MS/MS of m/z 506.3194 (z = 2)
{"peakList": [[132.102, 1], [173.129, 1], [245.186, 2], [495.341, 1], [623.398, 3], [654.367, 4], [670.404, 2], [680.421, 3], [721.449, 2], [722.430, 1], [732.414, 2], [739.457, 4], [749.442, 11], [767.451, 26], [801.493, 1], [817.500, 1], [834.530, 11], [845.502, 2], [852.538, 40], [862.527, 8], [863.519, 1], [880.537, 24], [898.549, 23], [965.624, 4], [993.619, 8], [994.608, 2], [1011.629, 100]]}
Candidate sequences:
  LPRKQGSIL [0.99]
Precursor error: +0.6 ppm
Share of listed intensity explained: 87%
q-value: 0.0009
Protein match: ATP-dependent DNA/RNA helicase DHX36 (DHX36, Q9H2U1)
Protein's organism: Homo sapiens
Labelled peaks: 132.102 is y1, 245.186 is y2, 495.341 is b4, 623.398 is b5, 654.367 is internal PRKQGS, 680.421 is b6, 739.457 is a7, 749.442 is b7-H2O, 767.451 is b7, 801.493 is y7, 852.538 is a8, 862.527 is b8-H2O, 880.537 is b8, 898.549 is y8, 1011.629 is precursor

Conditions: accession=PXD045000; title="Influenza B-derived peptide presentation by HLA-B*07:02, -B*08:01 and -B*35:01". Sample organism: Homo sapiens. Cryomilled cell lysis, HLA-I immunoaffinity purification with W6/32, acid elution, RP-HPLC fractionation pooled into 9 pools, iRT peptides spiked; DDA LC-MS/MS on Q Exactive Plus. Take into account that no protease digestion was applied to these peptides.